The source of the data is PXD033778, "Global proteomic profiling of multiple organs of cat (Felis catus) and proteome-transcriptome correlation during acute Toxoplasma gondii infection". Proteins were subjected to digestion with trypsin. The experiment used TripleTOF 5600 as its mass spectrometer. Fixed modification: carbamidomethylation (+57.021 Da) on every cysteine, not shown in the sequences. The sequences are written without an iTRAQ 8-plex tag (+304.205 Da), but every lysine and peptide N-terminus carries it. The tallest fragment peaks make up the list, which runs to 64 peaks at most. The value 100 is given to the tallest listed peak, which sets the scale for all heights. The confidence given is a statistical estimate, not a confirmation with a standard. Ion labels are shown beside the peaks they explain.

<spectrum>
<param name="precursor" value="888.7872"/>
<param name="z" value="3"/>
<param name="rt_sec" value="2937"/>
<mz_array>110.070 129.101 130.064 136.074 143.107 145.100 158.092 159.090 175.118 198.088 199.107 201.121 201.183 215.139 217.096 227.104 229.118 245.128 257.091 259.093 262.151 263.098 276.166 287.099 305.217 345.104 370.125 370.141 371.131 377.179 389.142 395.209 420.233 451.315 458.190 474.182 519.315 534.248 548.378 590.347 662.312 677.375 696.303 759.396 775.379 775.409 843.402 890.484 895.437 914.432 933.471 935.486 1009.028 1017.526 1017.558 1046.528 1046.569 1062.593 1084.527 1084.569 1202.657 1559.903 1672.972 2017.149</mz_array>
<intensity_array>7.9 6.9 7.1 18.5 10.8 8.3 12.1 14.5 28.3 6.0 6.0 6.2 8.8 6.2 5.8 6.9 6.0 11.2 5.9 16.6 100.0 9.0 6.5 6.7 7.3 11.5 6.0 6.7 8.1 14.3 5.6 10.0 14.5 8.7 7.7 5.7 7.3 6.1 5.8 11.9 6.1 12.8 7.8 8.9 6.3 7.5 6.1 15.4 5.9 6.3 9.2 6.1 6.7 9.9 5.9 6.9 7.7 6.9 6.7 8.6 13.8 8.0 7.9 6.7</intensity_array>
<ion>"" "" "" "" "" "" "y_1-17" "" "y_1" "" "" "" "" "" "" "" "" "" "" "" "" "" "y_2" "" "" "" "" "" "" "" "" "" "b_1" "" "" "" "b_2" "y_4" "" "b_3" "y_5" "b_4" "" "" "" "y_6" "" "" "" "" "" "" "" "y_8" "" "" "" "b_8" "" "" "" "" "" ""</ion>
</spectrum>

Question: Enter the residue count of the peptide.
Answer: The peptide has 21 residues.

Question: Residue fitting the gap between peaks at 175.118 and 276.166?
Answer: The separation is 101.048, consistent with threonine (T) at residue mass 101.048.

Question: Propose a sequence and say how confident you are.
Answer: DVASLGSQLQDTQELLQEETR
Chance of being right: 99%
Other contenders: nothing close